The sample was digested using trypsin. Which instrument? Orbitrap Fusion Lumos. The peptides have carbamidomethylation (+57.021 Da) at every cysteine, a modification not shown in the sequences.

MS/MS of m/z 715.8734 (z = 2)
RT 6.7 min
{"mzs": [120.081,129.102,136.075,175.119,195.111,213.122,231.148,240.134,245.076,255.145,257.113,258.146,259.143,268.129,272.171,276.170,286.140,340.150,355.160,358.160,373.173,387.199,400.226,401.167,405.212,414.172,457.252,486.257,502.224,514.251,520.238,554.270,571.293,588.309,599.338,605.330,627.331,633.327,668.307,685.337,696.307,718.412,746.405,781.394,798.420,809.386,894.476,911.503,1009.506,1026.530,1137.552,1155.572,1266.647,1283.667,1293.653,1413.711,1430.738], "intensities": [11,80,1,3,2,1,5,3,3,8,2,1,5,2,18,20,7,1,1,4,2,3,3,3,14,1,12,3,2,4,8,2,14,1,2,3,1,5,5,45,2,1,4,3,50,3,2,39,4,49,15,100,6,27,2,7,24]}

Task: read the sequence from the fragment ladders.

The neutral mass of the precursor (m/z 715.8734, 2+) is 1429.732 Da.

Starting from water plus a proton (19.018), the y series reads from the C-terminus:
y1 175.119: +156.101 = R
y2 272.171: +97.052 = P
y3 400.226: +128.055 = Q
y4 457.252: +57.026 = G
y5 571.293: +114.041 = N
y6 685.337: +114.044 = N
y7 798.420: +113.083 = L/I
y8 911.503: +113.083 = L/I
y9 1026.530: +115.027 = D
y10 1155.572: +129.042 = E
y11 1283.667: +128.095 = K
From the last y ion to the whole peptide (MH+): 147.07 = F

Reading the b ions from the N-terminus, with a proton (1.007) as the start:
b2 276.170: +275.163 = a gap that fits F + K (order open)
b3 405.212: +129.042 = E
b4 520.238: +115.026 = D
b5 633.327: +113.089 = L/I
b6 746.405: +113.078 = L/I

Match: FKEDLLNNGQPR, calculated mass 1429.731 Da. The masses do not tell L from I, so that choice is not read from the ladders.

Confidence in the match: 99%
What each peak is:
mz,ion
120.08,imm. F
175.12,y1
240.13,KE-H2O internal
245.08,ED internal
255.15,y2-NH3
258.15,KE internal
259.14,b2-NH3
272.17,y2
276.17,b2
340.15,EDL-H2O internal
355.16,KED-H2O internal
358.16,EDL internal
373.17,KED internal
387.20,b3-H2O
400.23,y3
405.21,b3
414.17,NNGQ internal
457.25,y4
486.26,KEDL internal
502.22,b4-H2O
520.24,b4
554.27,y5-NH3
571.29,y5
605.33,a5
633.33,b5
668.31,y6-NH3
685.34,y6
718.41,a6
746.41,b6
781.39,y7-NH3
798.42,y7
894.48,y8-NH3
911.50,y8
1009.51,y9-NH3
1026.53,y9
1155.57,y10
1266.65,y11-NH3
1283.67,y11
1430.74,precursor